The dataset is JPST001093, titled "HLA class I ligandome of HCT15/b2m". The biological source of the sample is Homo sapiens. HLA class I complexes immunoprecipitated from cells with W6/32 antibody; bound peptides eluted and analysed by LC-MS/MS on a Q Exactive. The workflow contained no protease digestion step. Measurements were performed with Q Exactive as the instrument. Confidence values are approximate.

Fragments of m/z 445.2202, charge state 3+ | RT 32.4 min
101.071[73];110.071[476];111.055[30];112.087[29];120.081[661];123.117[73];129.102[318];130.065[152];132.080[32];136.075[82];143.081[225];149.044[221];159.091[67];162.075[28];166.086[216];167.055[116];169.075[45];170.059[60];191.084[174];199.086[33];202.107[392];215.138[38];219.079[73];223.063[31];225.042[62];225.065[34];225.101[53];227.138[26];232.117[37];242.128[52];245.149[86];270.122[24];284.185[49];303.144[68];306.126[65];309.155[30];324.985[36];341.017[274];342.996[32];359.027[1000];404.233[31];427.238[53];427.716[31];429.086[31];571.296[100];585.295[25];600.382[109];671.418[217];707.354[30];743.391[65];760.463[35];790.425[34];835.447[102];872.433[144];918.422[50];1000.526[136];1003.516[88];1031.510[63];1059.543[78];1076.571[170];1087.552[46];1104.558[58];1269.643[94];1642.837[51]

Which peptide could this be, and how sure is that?
M[Oxidation]WKEGNRIHF
How sure: 0.95
Other candidates: none

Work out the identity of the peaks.
166.09 → y1
303.14 → y2
743.39 → y6
872.43 → y7
1000.53 → y8
918.42 → b7
1031.51 → b8
427.72 → y7-H2O++
585.30 → y9-NH3++
270.12 → b2-CH4SO
1104.56 → b9-CH4SO
306.13 → a2
1003.52 → a8
110.07 → imm. H
112.09 → imm. R-NH3
120.08 → imm. F
159.09 → imm. W

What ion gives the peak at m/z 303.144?
m/z 303.144 is y2: the last 2 residues (HF), charge 1+.

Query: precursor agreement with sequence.
Theoretical m/z 445.2205; mass error -0.7 ppm.

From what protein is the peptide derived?
Peroxisomal multifunctional enzyme type 2 (HSD17B4, P51659), residues 577 to 586.